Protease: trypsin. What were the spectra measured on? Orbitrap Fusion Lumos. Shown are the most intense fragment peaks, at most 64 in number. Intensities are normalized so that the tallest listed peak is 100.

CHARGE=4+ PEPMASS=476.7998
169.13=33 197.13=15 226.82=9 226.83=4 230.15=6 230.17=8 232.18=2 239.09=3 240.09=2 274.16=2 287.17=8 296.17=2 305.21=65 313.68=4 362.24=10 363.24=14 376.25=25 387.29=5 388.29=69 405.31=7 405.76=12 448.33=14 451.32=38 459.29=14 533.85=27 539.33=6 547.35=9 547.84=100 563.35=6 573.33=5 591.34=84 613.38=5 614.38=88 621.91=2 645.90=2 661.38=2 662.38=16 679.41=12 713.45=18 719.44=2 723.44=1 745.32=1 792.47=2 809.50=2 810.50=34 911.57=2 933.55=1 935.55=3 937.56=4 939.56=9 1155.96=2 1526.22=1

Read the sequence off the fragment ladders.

The precursor appears at m/z 476.7998 with charge 4+; its neutral mass is 1903.170 Da.

From the C-terminus, the y series, with water plus one proton (19.018) as its origin:
y1 451.32: +432.30 = K(+304.21)
y2 614.38: +163.06 = Y
y3 713.45: +99.07 = V
y4 810.50: +97.05 = P
Intact peptide (MH+) less the final y ion: 1093.68 = residues not identified by this step

b ladder (N-terminus first), start = proton (1.007):
b1 376.25: +375.24 = A with the terminal +304.21
b3 591.34: +215.09 = a gap (could be N + T, or Q + S, in either order)
b4 662.38: +71.04 = A

Across the two ladders, b 662.38 to the complement of y 810.50: 432.30 = K(+304.21)

So far the sequence reads [TMTpro]-A<215.09>AK[TMTpro]PVYK[TMTpro], with masses in place of the unread parts.

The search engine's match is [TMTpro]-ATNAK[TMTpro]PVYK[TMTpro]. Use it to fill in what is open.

TN weighs 215.091, for the gap of 215.09.
Calculated mass 1903.171 Da; observed 1903.170 Da.

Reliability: secure, 99%
Interpreted peaks: 451.32: y1, 614.38: y2, 713.45: y3, 810.50: y4, 405.76: y4++, 621.91: y5++, 376.25: b1, 591.34: b3, 662.38: b4, 547.84: b5++, 645.90: b7++, 459.29: b2-H2O, 573.33: b3-H2O, 539.33: b5-NH3++, 563.35: a3, 169.13: PV-CO internal, 197.13: PV internal, 305.21: tag ion